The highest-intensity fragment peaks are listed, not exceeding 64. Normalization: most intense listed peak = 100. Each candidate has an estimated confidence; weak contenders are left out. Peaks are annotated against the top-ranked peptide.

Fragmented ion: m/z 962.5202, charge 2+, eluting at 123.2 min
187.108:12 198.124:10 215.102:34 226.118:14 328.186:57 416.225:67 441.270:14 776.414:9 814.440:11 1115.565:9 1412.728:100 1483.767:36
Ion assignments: a2+ at 187.108, b2+ at 215.102, b3+ at 328.186, y4+ at 416.225, b4+ at 441.270, y8+ at 814.440, y14+ at 1412.728, y15+ at 1483.767
Top candidate: DVLIAPEATSLGELVPGSR
Probability correct: 0.90
Competing matches: nothing close
Mods: none | Chemical formula: C84H142N22O29 | Monoisotopic mass: 1923.0313 Da | Precursor mass error: -2.8 ppm | Intensity explained: 89% | From protein: hydroxymethylbilane synthase (CHLRE_02g113850v5, A0A2K3E393) | Taxon: Chlamydomonas reinhardtii

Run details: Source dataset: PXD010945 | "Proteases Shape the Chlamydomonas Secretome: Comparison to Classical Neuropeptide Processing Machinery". Sample organism: Chlamydomonas reinhardtii. Conditions of this sample: material: soluble secretome of mating gametes; extract: SDS-PAGE gel slice, tryptic digest. Peptides were produced with trypsin as the protease. The instrument in this experiment was Orbitrap Fusion.